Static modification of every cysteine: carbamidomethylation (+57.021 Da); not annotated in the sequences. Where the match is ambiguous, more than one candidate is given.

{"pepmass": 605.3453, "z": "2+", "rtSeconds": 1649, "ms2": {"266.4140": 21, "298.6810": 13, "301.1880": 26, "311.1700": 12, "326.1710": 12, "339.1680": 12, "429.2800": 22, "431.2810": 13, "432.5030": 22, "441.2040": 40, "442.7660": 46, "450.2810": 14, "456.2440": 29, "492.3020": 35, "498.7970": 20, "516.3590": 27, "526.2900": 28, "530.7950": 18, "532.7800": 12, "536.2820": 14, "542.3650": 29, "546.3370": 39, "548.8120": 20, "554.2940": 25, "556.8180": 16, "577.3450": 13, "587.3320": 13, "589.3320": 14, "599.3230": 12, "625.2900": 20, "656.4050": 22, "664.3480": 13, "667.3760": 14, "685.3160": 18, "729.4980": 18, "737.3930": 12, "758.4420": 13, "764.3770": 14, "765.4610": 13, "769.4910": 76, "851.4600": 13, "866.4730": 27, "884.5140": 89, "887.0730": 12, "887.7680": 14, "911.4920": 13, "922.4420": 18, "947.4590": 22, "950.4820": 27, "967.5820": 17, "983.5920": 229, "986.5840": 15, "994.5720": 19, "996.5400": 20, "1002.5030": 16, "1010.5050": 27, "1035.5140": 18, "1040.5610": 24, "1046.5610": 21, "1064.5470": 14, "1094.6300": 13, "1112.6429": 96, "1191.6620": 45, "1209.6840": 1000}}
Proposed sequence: PEVDLNLKGPK (99%)
Modified residues: none
Elemental formula: C54H92N14O17
Precursor error: -0.4 ppm
Share of listed intensity explained: 69%
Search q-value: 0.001
Measured neutral mass: 1208.676 Da
Peptide ends: one end was not made by the enzyme
Peak identities:
mz,ion
301.1880,y3
326.1710,b3
429.2800,y4
441.2040,b4
442.7660,y8 2+
456.2440,internal DLNL
492.3020,y9 2+
536.2820,b5-H2O
542.3650,y5
556.8180,y10 2+
656.4050,y6
764.3770,b7-NH3
769.4910,y7
884.5140,y8
983.5920,y9
1046.5610,b10-NH3
1094.6300,y10-H2O
1112.6429,y10
1209.6840,precursor

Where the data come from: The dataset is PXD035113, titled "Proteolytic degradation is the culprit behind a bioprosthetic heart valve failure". Sample source (organism): Homo sapiens. The protein sample was treated with trypsin for digestion. Note that the instrument was maXis.